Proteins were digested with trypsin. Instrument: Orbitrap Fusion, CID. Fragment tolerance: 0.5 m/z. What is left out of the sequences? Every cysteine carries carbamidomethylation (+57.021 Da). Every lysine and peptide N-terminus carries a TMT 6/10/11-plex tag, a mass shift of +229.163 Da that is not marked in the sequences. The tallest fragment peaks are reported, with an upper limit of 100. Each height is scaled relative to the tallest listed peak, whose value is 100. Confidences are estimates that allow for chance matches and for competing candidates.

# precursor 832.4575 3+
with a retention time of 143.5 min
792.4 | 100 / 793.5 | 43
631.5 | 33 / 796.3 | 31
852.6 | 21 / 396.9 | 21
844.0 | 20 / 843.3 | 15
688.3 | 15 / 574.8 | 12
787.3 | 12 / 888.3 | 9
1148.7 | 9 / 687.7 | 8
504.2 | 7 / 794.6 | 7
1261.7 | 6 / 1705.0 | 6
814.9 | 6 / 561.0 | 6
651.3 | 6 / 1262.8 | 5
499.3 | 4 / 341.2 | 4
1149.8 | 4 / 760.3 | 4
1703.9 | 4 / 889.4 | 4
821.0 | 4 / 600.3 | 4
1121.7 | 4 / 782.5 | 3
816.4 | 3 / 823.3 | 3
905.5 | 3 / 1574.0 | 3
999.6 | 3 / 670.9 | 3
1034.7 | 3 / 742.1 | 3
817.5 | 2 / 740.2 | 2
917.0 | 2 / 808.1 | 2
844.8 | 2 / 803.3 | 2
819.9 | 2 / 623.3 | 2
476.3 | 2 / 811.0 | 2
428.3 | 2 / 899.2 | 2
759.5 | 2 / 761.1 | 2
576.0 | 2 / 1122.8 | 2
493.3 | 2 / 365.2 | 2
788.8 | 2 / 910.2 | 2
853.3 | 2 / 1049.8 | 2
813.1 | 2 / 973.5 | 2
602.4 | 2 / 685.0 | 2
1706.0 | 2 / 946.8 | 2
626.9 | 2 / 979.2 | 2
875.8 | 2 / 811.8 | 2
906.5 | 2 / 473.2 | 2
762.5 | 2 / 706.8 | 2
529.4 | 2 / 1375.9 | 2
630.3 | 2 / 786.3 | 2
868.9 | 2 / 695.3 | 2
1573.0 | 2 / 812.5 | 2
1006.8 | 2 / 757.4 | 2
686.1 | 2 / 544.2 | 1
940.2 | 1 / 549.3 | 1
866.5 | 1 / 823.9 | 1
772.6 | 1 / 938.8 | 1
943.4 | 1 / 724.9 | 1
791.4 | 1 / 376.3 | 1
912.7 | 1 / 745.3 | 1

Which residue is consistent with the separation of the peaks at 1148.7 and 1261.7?
Measured gap 113.0 versus residue mass 113.1: a match to leucine or isoleucine (L/I).

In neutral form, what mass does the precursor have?
It is 2494.351 Da, since (m/z − 1.00728) × 3 gives that value.

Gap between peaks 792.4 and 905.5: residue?
Difference 113.1, in line with leucine or isoleucine (L/I) (residue mass 113.1).

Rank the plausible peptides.
EGLACAGPYLIDTIPPVAGPVR
ID confidence: 99%

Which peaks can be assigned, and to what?
y4 at 428.3, y5 at 499.3, y8 at 792.4, y8^2 at 396.9, y9 at 905.5, y11 at 1121.7, b4 at 600.3, b5 at 760.3, b7 at 888.3, b9 at 1148.7, b9^2 at 574.8, b10 at 1261.7, b10^2 at 631.5, b11^2 at 688.3, b13^2 at 796.3, b14 at 1703.9, b14^2 at 852.6, b18^2 at 1034.7, b14-18^2 at 843.3, b13-18^2 or b13-17^2 at 787.3, b5 isotope at 761.1, y8 isotope at 793.5, b7 isotope at 889.4, y9 isotope at 906.5, y11 isotope at 1122.8, b9 isotope at 1149.8, b10 isotope at 1262.8

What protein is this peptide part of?
Uncharacterized protein (PAPYR_4590, A0ABQ8UPS3), residues 780 to 801.